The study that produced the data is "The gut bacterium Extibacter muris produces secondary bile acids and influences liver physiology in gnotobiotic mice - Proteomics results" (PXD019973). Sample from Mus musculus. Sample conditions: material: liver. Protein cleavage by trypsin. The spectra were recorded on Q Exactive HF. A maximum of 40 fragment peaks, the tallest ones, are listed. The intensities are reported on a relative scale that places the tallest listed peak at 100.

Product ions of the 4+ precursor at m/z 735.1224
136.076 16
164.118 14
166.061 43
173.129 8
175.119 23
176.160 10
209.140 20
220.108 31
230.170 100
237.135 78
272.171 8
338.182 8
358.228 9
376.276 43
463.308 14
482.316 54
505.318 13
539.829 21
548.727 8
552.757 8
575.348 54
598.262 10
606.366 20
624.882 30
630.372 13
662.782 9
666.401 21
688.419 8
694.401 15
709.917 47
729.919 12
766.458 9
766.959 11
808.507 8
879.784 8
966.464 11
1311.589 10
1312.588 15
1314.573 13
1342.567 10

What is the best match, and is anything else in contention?
VHTVRDEEC(cam)SELSM(ox)VADK(tmt)TEK(tmt), probability 0.99

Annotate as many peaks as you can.
209.140	a2
230.170	tag ion
237.135	b2
338.182	b3
376.276	y1
482.316	y4 2+
505.318	y2
539.829	y5 2+
575.348	y6 2+
598.262	b10-H2O 2+
606.366	y3
624.882	y7 2+
662.782	b11-H2O 2+
966.464	b8
1314.573	a11
1342.567	b11

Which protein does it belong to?
Major urinary protein 17 (Mup17, B5X0G2), residues 74 to 94 (other genes whose proteins hold it: 4).

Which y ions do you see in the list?
y1, y2, y3, y4, y5, y6 and y7.

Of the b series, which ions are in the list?
b2, b3, b8 and b11.